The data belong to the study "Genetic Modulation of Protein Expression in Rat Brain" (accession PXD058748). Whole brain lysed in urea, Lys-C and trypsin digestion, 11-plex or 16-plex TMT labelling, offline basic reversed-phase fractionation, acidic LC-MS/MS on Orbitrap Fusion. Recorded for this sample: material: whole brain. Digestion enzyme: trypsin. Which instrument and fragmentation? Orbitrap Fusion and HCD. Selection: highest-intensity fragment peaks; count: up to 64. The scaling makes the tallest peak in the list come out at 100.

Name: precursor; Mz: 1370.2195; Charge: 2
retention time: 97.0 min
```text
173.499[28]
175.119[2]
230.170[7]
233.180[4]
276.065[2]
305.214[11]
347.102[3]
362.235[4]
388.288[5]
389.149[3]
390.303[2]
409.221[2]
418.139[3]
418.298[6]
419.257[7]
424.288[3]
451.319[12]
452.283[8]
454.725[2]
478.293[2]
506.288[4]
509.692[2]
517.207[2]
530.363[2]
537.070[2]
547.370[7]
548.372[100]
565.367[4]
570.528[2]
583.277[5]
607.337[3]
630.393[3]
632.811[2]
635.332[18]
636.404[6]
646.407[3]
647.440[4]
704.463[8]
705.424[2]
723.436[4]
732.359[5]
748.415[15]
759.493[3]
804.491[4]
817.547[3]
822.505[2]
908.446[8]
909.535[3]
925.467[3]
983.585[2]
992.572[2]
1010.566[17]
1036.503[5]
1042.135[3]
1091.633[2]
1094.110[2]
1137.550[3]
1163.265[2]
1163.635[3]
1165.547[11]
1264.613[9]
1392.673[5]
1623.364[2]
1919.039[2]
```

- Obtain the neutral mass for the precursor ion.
  Subtract 1.00728 from the m/z and multiply the result by 2: 2738.424 Da.

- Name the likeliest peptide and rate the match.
  [TMTpro]-NSEIC[Carbamidomethyl]QEVQAIC[Carbamidomethyl]DALGVPK[TMTpro] (99%)

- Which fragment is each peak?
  [(276.065, "int(C[Carbamidomethyl]D)"), (305.214, "intact tag"), (347.102, "int(C[Carbamidomethyl]DA)"), (389.149, "int(IC[Carbamidomethyl]D)"), (418.139, "int(C[Carbamidomethyl]QE)"), (419.257, "b1"), (451.319, "y1"), (478.293, "a2"), (506.288, "b2"), (517.207, "int(C[Carbamidomethyl]QEV)"), (530.363, "y2-H2O"), (548.372, "y2"), (607.337, "a3"), (635.332, "b3"), (647.440, "y3"), (704.463, "y4"), (748.415, "b4"), (817.547, "y5"), (908.446, "b5"), (1036.503, "b6"), (1137.550, "a7"), (1163.635, "y8"), (1165.547, "b7"), (1264.613, "b8"), (1392.673, "b9")]

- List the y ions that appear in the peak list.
  y1, y2, y3, y4, y5 and y8.

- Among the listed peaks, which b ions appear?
  b1, b2, b3, b4, b5, b6, b7, b8 and b9.